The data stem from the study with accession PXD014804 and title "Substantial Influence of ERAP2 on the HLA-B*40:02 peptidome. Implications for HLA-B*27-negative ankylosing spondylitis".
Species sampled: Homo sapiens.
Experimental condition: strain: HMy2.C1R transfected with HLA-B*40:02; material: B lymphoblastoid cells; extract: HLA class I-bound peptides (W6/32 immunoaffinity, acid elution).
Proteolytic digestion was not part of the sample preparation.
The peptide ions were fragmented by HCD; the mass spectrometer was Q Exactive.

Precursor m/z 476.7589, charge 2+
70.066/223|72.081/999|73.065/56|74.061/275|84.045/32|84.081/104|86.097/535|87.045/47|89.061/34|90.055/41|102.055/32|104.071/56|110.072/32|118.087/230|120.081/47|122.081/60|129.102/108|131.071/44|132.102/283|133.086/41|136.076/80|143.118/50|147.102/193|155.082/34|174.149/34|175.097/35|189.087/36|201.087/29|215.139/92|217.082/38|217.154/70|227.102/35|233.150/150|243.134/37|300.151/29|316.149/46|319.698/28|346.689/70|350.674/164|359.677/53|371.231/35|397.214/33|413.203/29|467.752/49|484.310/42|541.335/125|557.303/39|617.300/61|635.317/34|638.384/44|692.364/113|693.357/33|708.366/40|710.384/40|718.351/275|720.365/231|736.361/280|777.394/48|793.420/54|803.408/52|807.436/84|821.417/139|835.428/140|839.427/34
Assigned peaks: y1 +L 132.102, y2 +T 233.150, y6 710.384, y7 +E 839.427, b2 +LE 243.134, b5 +RTG 557.303, b6 +Y 720.365, b7 +T 821.417, y6-NH3 693.357, y6-H2O^2 346.689, b7-H2O 803.408, a2 215.139, a7 793.420, precursor-H2O^2 467.752, Imm-T 74.061, Imm-E-H2O 84.045, Imm-L/I 86.097, Imm-E 102.055, Imm-Y 136.076
Assignment: LERTGYTL
Probability: 90%
Other candidates: IERASYTL (confidence 10%)
Formula: C42H69N11O14 | Precursor mass error: +0.7 ppm | Backbone bonds with an ion: 5 of 7 | Precursor neutral mass: 951.503 Da | Order not shown by the fragments: R3-G5